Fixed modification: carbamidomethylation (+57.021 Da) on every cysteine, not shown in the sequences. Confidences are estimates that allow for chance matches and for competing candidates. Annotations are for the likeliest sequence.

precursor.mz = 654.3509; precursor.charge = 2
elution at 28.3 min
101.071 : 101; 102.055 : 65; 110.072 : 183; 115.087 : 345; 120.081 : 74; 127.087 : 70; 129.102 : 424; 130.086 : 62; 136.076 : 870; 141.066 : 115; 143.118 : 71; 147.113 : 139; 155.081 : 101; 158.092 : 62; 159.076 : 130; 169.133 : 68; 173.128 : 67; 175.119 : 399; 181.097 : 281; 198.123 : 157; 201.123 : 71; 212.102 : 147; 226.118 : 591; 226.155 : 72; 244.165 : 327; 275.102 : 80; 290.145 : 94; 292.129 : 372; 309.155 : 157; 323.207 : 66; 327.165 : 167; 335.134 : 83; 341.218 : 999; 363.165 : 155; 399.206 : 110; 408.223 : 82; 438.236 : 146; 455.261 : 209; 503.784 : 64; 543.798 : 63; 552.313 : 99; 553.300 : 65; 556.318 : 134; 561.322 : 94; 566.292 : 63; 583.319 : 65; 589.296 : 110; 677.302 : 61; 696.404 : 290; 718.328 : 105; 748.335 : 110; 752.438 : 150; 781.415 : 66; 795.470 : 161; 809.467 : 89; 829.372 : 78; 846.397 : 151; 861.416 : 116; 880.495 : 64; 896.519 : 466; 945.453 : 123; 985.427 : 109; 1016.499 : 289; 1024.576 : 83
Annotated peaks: 341.218: y3; 896.519: y8; 129.102: y1-18; 244.165: y2; 696.404: y6; 455.261: y4; 327.165: internal-PQT; 795.470: y7; 309.155: internal-NPP; 438.236: y4-17; 147.113: y1; 159.076: a2; 101.071: imm(Q); 552.313: y10-18^2; 561.322: y10^2; 1024.576: y9; 226.155: y2-18; 323.207: y3-18; 102.055: imm(E); 583.319: y5; 503.784: y9-18^2; 566.292: y5-17; 130.086: y1-17
Proposed peptide: GEPQTVLQNPPK
Probability correct: 99%
PTMs: none; Elemental formula: C57H94N16O19; Calculated monoisotopic mass: 1306.6881 Da; Precursor mass error: -0.7 ppm; Cleavages seen: 10 of 11; Protein match: Myoferlin (MYOF, Q9NZM1); Taxon: Homo sapiens; Measured neutral mass: 1306.687 Da

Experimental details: The material is from Homo sapiens. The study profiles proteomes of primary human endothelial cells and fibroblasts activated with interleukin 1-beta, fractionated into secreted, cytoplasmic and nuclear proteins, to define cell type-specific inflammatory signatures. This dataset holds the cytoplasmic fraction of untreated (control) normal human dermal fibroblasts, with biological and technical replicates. Sample details: material: primary fibroblasts; treatment: untreated control; extract: cytoplasmic fraction; method: LC-MS/MS data-dependent, Q Exactive, label-free. Fragment ions were generated by HCD.